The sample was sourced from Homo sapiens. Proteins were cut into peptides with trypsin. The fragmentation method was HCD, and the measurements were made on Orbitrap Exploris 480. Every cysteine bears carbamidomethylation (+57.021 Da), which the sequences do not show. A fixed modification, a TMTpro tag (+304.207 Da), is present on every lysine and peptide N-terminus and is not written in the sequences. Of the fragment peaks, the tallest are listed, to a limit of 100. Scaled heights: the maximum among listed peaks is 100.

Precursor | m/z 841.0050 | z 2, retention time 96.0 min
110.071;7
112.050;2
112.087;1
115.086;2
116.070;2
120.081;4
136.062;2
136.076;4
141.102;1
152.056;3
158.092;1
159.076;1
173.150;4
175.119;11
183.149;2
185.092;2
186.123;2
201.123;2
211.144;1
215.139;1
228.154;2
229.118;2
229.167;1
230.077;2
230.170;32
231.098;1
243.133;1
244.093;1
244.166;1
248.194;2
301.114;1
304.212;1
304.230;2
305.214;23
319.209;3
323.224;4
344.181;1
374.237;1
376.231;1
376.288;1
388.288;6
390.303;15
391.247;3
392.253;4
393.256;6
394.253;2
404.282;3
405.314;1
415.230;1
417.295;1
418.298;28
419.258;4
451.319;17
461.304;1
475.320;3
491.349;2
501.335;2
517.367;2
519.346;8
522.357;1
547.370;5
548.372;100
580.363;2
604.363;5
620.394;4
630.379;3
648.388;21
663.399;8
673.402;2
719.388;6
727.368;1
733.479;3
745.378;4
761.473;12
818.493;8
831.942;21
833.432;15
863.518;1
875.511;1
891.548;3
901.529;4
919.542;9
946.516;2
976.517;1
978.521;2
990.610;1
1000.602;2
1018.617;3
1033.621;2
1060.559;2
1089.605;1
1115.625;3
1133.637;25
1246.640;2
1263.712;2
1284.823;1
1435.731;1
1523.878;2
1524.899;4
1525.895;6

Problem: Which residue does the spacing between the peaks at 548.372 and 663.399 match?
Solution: Delta = 115.027; match: aspartate (D) (residue mass 115.027).

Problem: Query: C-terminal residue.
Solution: Lysine, i.e. K.

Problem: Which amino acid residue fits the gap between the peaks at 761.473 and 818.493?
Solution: The match is glycine (G): gap 57.020, residue mass 57.021.

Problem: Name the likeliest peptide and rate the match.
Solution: LTELGTVDPK [high]

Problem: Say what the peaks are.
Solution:
y2	548.372
b1	418.298
b8	1133.637
tag ion	305.214
b3	648.388
y1	451.319
a1	390.303
b4	761.473
b6	919.542
b2	519.346
y3	663.399
b5	818.493
b6-18	901.529
a3	620.394
b7	1018.617
a6	891.548
a4	733.479
b8-18	1115.625
b3-18	630.379
b7-18	1000.602
b2-18	501.335
TV internal	201.123
y9	1263.712
y7	1033.621
a2	491.349
TE internal	231.098
EL-28 internal	215.139
a7	990.610
TEL internal	344.181
GT internal	159.076
EL internal	243.133
y5	863.518

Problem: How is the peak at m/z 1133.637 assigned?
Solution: That's b8 at m/z 1133.637, in other words the first 8 residues (LTELGTVD), charge 1+.

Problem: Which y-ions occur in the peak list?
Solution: y1, y2, y3, y5, y7 and y9.